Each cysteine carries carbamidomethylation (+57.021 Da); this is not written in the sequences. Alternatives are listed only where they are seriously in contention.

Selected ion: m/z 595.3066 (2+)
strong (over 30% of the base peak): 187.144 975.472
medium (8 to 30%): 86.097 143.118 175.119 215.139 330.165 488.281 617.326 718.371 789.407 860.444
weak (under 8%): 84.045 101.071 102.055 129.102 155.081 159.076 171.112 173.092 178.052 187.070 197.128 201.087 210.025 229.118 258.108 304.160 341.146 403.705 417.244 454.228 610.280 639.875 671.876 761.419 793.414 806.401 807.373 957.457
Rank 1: TLDAATEAIER, probability 0.99
Elemental formula: C49H84N14O20
Backbone bonds with an ion: 9 of 10
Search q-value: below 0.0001
From protein: Secreted protein (RAM_13785, A0A9R0NVD0)
Residues: 32-42
Organism: Amycolatopsis mediterranei
Measured neutral mass: 1188.599 Da
Stretches of unproven order: T1-L2
Annotated peaks:
ion	m/z
a2	187.144
y9	975.472
y6	718.371
b2	215.139
y7	789.407
b3	330.165
y8	860.444
L/I immonium	86.097
y1	175.119
y4	488.281
y5	617.326
int(AT)	173.092
int(DA)	187.070
y9-18	957.457
int(LD)	229.118
int(DA-28)	159.076
int(EA)	201.087
E-18 immonium	84.045
b2-18	197.128
E immonium	102.055
y2	304.160
b5-18	454.228
y3	417.244
int(AT-18)	155.081
int(DAA)	258.108

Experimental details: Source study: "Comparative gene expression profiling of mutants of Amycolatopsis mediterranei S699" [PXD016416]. This one is from Amycolatopsis mediterranei S699. The digesting enzyme was trypsin. Spectra were acquired on Q Exactive.